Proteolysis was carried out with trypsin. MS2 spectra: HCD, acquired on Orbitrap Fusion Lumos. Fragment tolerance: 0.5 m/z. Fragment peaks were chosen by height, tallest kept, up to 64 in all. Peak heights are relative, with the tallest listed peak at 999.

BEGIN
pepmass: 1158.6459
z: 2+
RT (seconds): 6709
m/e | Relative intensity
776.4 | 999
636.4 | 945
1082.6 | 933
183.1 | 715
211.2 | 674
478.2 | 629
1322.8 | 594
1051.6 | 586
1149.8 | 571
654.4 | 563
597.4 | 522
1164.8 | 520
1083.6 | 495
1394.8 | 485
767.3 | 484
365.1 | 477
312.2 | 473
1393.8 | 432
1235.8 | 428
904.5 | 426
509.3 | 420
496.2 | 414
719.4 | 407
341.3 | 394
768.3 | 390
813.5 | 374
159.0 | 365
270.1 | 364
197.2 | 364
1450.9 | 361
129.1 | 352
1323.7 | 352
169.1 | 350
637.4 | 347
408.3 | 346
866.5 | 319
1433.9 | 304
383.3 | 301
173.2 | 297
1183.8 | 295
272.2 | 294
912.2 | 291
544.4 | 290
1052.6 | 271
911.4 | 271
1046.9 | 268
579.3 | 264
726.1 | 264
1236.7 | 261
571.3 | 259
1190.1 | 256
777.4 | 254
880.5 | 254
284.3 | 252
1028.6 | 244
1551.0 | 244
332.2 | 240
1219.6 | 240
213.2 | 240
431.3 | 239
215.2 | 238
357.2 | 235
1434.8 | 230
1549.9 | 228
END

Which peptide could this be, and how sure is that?
(pyro)-QIASLTGLVQSALFKGPITSSSK - very high

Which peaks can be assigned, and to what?
ion	m/z
y1-H2O	129.1
a2	197.2
b4-H2O	365.1
b4	383.3
y4	408.3
b5-H2O	478.2
b5	496.2
y5	509.3
b6-H2O	579.3
b6	597.4
b7-H2O	636.4
b7-H2O M+1	637.4
b7	654.4
y7	719.4
y14++	726.1
y8	776.4
y8 M+1	777.4
b9	866.5
y9	904.5
y18++	911.4
y21++	1046.9
y10	1051.6
y10 M+1	1052.6
precursor-H2O++	1149.8
y11	1164.8
y12	1235.8
y12 M+1	1236.7
y13	1322.8
y13 M+1	1323.7
b14-H2O	1394.8
y14	1450.9
y15	1549.9
y15 M+1	1551.0

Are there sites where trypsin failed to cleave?
1; cleavage was missed after K15.

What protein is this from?
Sickle tail protein (Skt, A2AQ25), residues 569 to 591 (not unique: other genes encoding it, 1).

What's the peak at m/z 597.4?
The annotation at m/z 597.4 is b6, which stands for the first 6 residues (QIASLT), charge 1+.

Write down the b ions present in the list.
b4, b5, b6, b7 and b9.